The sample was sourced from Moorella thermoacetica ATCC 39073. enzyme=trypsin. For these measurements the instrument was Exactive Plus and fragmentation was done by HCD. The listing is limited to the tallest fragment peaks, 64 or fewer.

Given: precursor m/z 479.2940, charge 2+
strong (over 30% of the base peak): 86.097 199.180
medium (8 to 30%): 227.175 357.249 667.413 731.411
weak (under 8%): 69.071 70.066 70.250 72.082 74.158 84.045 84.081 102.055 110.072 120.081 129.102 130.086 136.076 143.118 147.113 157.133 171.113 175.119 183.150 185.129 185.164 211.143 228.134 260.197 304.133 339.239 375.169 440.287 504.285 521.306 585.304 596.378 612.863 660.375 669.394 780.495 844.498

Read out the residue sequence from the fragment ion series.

The 2+ precursor ion, m/z 479.2940, has neutral mass 956.573 Da.

For the y series, read from the C-terminus and start from water plus a proton (19.018):
y1 147.113: +128.095 = K
y2 260.197: +113.084 = L/I
y3 357.249: +97.052 = P
y4 504.285: +147.036 = M(+15.99)
y 660.375: +156.090 = possibly R, or G + V
y 731.411: +71.036 = A
y 844.498: +113.087 = L/I
From the last y ion up to MH+: 113.08 = L/I

Combined: LLA<gap 156.090>M[Oxidation]PLK. These steps give only the mass of each gap. Read L as L or I.

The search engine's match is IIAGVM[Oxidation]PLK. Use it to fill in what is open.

GV weighs 156.090, for the gap of 156.090.
Calculated mass 956.573 Da; observed 956.573 Da.

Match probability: 0.99
Identified fragments:
86.097  L/I immonium
199.180  a2
667.413  y7-CH4SO
731.411  y7
357.249  y3
227.175  b2
72.082  V immonium
70.066  P immonium
129.102  y1-H2O
660.375  y6
147.113  y1
375.169  int. AGVM[Oxidation]
596.378  y6-CH4SO
228.134  int. AGV
440.287  y4-CH4SO
84.081  K-NH3 immonium
504.285  y4
780.495  y8-CH4SO
844.498  y8
183.150  int. PL-CO
157.133  int. IA-CO
211.143  int. PL
130.086  y1-NH3
185.129  int. IA
339.239  y3-H2O
304.133  int. GVM[Oxidation]
260.197  y2